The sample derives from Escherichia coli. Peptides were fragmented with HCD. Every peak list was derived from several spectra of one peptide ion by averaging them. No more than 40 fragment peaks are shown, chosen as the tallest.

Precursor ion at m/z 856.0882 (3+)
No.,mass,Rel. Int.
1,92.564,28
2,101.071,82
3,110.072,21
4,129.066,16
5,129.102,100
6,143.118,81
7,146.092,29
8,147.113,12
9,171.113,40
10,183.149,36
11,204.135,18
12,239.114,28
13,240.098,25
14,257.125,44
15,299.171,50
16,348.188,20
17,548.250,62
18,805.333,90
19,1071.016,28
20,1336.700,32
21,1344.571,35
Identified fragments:
| m/z | ion |
|---|---|
| 147.11 | y1 |
| 204.14 | y2 |
| 348.19 | y4 |
| 548.25 | y6 |
| 805.33 | y8 |
| 1344.57 | y13 |
| 171.11 | b2 |
| 299.17 | b3 |
| 129.10 | y1-H2O |
| 143.12 | a2 |
| 257.13 | internal-QQ |
| 101.07 | Imm-Q |
Potential peptides:
#1 AVQQPIKAEEKPGRNDPC(cam)PCGSGK, 90%
Chemical formula: C106H176N34O36S2; Monoisotopic mass: 2565.2428 Da; Intensity explained: 72%; Bond coverage: 8 of 23; Order taken from the database: A1-V2, Q4-K11, P12-D16, P17-C18, P19-C20, G21-S22